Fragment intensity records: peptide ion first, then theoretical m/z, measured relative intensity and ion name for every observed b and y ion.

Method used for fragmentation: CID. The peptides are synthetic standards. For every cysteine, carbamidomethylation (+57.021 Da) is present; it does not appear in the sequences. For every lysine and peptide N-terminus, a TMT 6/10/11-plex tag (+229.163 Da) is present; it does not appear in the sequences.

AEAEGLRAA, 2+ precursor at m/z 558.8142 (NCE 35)
1) 301.207	11 <b1>
2) 317.193	3 <y3>
3) 430.250	36 <b2>
4) 478.772	100 <b7++>
5) 487.299	85 <y5>
6) 501.287	19 <b3>
7) 514.290	20 <b8++>
8) 616.341	7 <y6>
9) 630.330	78 <b4>
10) 687.351	80 <b5>
11) 800.435	27 <b6>
12) 816.421	20 <y8>

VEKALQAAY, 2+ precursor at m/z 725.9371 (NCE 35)
1) 329.239	3 <b1>
2) 443.792	9 <b4++>
3) 452.214	1 <y4>
4) 458.281	5 <b2>
5) 500.334	22 <b5++>
6) 564.363	88 <b6++>
7) 599.882	100 <b7++>
8) 635.400	77 <b8++>
9) 636.335	39 <y6>
10) 815.539	3 <b3>
11) 886.576	4 <b4>
12) 993.593	5 <y7>
13) 999.660	7 <b5>
14) 1122.636	5 <y8>
15) 1127.719	2 <b6>

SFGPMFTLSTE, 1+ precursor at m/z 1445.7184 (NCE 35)
1) 449.224	3 <y4>
2) 550.272	2 <y5>
3) 697.340	5 <y6>
4) 749.385	15 <b5>
5) 896.454	39 <b6>
6) 925.434	1 <y8>
7) 982.455	2 <y9>
8) 997.501	74 <b7>
9) 1110.586	100 <b8>
10) 1197.618	82 <b9>
11) 1298.665	52 <b10>

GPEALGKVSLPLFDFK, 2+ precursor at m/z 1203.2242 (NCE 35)
1) 376.276	7 <y1>
2) 513.287	13 <b3>
3) 523.344	86 <y2>
4) 584.324	15 <b4>
5) 605.882	1 <b8++>
6) 638.371	11 <y3>
7) 649.398	6 <b9++>
8) 697.408	20 <b5>
9) 705.940	7 <b10++>
10) 754.430	7 <b6>
11) 785.440	12 <y4>
12) 811.008	2 <b12++>
13) 826.513	10 <y10++>
14) 855.024	6 <y11++>
15) 884.542	5 <b13++>
16) 898.524	5 <y5>
17) 911.566	5 <y12++>
18) 942.056	52 <b14++>
19) 947.084	21 <y13++>
20) 995.576	100 <y6>
21) 1015.590	9 <b15++>
22) 1060.132	35 <y15++>
23) 1108.660	20 <y7>
24) 1111.688	49 <b7>
25) 1195.692	6 <y8>
26) 1210.756	16 <b8>
27) 1294.761	24 <y9>
28) 1297.788	19 <b9>
29) 1410.872	58 <b10>
30) 1507.925	2 <b11>
31) 1621.009	10 <b12>
32) 1652.019	6 <y10>
33) 1709.040	21 <y11>
34) 1768.077	9 <b13>
35) 1822.124	3 <y12>
36) 1883.104	60 <b14>
37) 1893.161	5 <y13>

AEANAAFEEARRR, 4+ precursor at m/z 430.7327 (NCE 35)
1) 229.805	2 <y5+++>
2) 279.683	5 <y4++>
3) 301.207	4 <b1>
4) 321.842	16 <y7+++>
5) 344.204	16 <y5++>
6) 345.521	19 <y8+++>
7) 369.200	16 <y9+++>
8) 407.215	8 <y10+++>
9) 408.725	17 <y6++>
10) 473.908	6 <y12+++>
11) 482.260	100 <y7++>
12) 501.287	13 <b3>
13) 517.778	87 <y8++>
14) 553.297	41 <y9++>
15) 558.358	2 <y4>
16) 610.318	5 <y10++>
17) 615.330	26 <b4>
18) 686.367	12 <b5>
19) 687.401	5 <y5>
20) 757.404	3 <b6>

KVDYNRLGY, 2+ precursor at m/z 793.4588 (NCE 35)
1) 508.288	3 <y4>
2) 539.818	4 <b5++>
3) 587.428	30 <b1>
4) 617.869	23 <b6++>
5) 622.331	8 <y5>
6) 674.411	7 <b7++>
7) 686.497	10 <b2>
8) 702.922	27 <b8++>
9) 801.523	100 <b3>
10) 900.421	9 <y7>
11) 964.587	3 <b4>
12) 999.489	13 <y8>
13) 1078.630	5 <b5>

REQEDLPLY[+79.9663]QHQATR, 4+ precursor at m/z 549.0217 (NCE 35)
1) 175.119	9 <y1>
2) 193.639	2 <b1++>
3) 238.135	1 <y4++>
4) 247.465	2 <y6+++>
5) 258.161	5 <b2++>
6) 276.167	6 <y2>
7) 306.664	13 <y5++>
8) 322.190	3 <b3++>
9) 328.475	2 <y7+++>
10) 347.204	34 <y3>
11) 370.694	2 <y6++>
12) 386.271	10 <b1>
13) 398.520	6 <y9+++>
14) 436.215	6 <y10+++>
15) 444.225	100 <b5++>
16) 474.557	5 <y11+++>
17) 475.262	53 <y4>
18) 492.208	15 <y7++>
19) 500.767	45 <b6++>
20) 515.314	8 <b2>
21) 517.571	23 <y12+++>
22) 560.258	4 <y13+++>
23) 573.608	18 <b11+++>
24) 597.277	37 <y9++>
25) 603.272	7 <y14+++>
26) 605.835	49 <b8++>
27) 612.321	32 <y5>
28) 616.294	27 <b12+++>
29) 639.973	10 <b13+++>
30) 643.372	4 <b3>
31) 653.819	27 <y10++>
32) 673.656	5 <b14+++>
33) 711.332	3 <y11++>
34) 727.350	26 <b9++>
35) 740.380	6 <y6>
36) 772.415	2 <b4>
37) 775.854	2 <y12++>
38) 791.379	24 <b10++>
39) 859.909	3 <b11++>
40) 887.442	7 <b5>
41) 904.404	1 <y14++>
42) 923.938	2 <b12++>
43) 983.409	7 <y7>
44) 1000.526	8 <b6>

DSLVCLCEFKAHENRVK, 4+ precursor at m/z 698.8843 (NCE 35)
1) 345.197	23 <b1>
2) 373.248	73 <y4++>
3) 376.276	35 <y1>
4) 432.229	8 <b2>
5) 437.769	4 <y5++>
6) 475.344	19 <y2>
7) 480.633	4 <y8+++>
8) 506.298	12 <y6++>
9) 529.656	38 <y9+++>
10) 541.817	15 <y7++>
11) 545.313	23 <b3>
12) 572.670	12 <y10+++>
13) 626.014	19 <y11+++>
14) 631.445	12 <y3>
15) 640.336	8 <b12+++>
16) 644.382	38 <b4>
17) 663.708	19 <y12+++>
18) 683.350	54 <b13+++>
19) 717.052	27 <y13+++>
20) 720.446	19 <y8++>
21) 721.364	8 <b14+++>
22) 745.488	12 <y4>
23) 750.075	19 <y14+++>
24) 773.398	38 <b15+++>
25) 787.769	38 <y15+++>
26) 793.980	27 <y9++>
27) 804.412	19 <b5>
28) 806.421	15 <b16+++>
29) 816.780	100 <y16+++>
30) 855.952	58 <b10++>
31) 858.501	31 <y10++>
32) 874.531	42 <y5>
33) 891.470	15 <b11++>
34) 917.496	50 <b6>
35) 938.517	42 <y11++>
36) 960.000	12 <b12++>
37) 995.059	8 <y12++>
38) 1011.590	8 <y6>
39) 1024.521	62 <b13++>
40) 1075.074	15 <y13++>
41) 1077.527	4 <b7>
42) 1081.542	4 <b14++>
43) 1159.593	12 <b15++>
44) 1206.570	8 <b8>

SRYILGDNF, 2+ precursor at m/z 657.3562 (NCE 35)
1) 375.229	1 <b4++>
2) 431.771	4 <b5++>
3) 460.282	2 <b6++>
4) 473.303	2 <b2>
5) 517.795	100 <b7++>
6) 565.262	2 <y5>
7) 574.817	43 <b8++>
8) 636.367	2 <b3>
9) 749.451	2 <b4>
10) 862.535	3 <b5>
11) 919.556	1 <b6>
12) 1034.583	2 <b7>

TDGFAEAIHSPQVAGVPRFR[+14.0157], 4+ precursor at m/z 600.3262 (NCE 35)
1) 230.147	2 <y5+++>
2) 295.182	1 <y4++>
3) 336.203	1 <y2>
4) 373.227	1 <y6++>
5) 408.746	2 <y7++>
6) 446.245	5 <b2>
7) 455.590	31 <y12+++>
8) 458.280	3 <y8++>
9) 492.304	1 <y3>
10) 493.284	4 <y13+++>
11) 503.266	4 <b3>
12) 522.309	4 <y9++>
13) 559.978	4 <y15+++>
14) 570.835	49 <y10++>
15) 583.657	6 <y16+++>
16) 586.301	28 <b9++>
17) 589.357	10 <y4>
18) 614.352	40 <y11++>
19) 629.817	20 <b10++>
20) 632.680	2 <y17+++>
21) 650.335	16 <b4>
22) 651.687	12 <y18+++>
23) 678.343	2 <b11++>
24) 682.881	100 <y12++>
25) 688.367	2 <b18+++>
26) 688.425	1 <y5>
27) 690.029	3 <y19+++>
28) 721.372	13 <b5>
29) 739.423	21 <y13++>
30) 742.373	6 <b12++>
31) 745.447	3 <y6>
32) 774.942	8 <y14++>
33) 791.907	2 <b13++>
34) 816.484	2 <y7>
35) 827.425	1 <b14++>
36) 839.463	5 <y15++>
37) 850.414	19 <b6>
38) 855.936	7 <b15++>
39) 874.981	3 <y16++>
40) 905.470	1 <b16++>
41) 915.552	1 <y8>
42) 921.452	28 <b7>
43) 1034.536	22 <b8>

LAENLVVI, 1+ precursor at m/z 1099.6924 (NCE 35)
1) 343.254	1 <b1>
2) 414.291	3 <b2>
3) 543.334	6 <b3>
4) 657.377	15 <b4>
5) 757.445	1 <y7>
6) 770.461	41 <b5>
7) 869.529	88 <b6>
8) 968.598	100 <b7>

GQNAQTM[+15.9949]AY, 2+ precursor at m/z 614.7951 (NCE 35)
1) 182.081	7 <y1>
2) 253.118	33 <y2>
3) 400.154	30 <y3>
4) 415.250	19 <b2>
5) 501.201	70 <y4>
6) 529.293	19 <b3>
7) 600.330	33 <b4>
8) 629.260	15 <y5>
9) 700.297	11 <y6>
10) 728.389	100 <b5>
11) 814.340	7 <y7>
12) 829.437	48 <b6>
13) 976.472	78 <b7>
14) 1047.509	15 <b8>